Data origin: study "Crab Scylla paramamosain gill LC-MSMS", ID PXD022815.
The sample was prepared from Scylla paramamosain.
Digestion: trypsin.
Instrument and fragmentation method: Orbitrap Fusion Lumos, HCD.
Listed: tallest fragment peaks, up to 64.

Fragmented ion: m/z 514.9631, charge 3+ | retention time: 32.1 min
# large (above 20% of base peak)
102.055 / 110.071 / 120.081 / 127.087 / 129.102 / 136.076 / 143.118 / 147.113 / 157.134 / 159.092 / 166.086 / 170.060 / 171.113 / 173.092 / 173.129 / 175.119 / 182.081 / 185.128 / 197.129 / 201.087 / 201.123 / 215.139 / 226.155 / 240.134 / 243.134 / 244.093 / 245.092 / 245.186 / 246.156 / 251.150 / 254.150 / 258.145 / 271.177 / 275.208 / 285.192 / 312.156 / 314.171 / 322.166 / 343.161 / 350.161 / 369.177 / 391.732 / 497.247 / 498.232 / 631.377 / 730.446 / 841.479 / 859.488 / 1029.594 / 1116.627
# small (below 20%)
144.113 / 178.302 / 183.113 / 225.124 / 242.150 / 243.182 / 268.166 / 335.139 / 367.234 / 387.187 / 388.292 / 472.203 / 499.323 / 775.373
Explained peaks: 147.11 = y(1) | 275.21 = y(2) | 388.29 = y(3) | 631.38 = y(5) | 730.45 = y(6) | 859.49 = y(7) | 1029.59 = y(9) | 1116.63 = y(10) | 185.13 = b(2) | 314.17 = b(3) | 129.10 = y(1)-H2O | 499.32 = y(4)-NH3 | 841.48 = y(7)-H2O | 157.13 = a(2) | 240.13 = internal LSG-H2O | 258.15 = internal LSG | 343.16 = internal VDQ | 387.19 = internal ELSG | 472.20 = internal EVDQ | 102.06 = immonium E
Interpretation: LAELSGIEVDQIKK (prob. 99%)
Modifications: none
Formula: C68H119N17O23
Mass error: +0.6 ppm
Bond coverage: 10 of 13
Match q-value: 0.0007
Residues whose order the peaks leave open: L1-A2, G6-I7, D10-Q11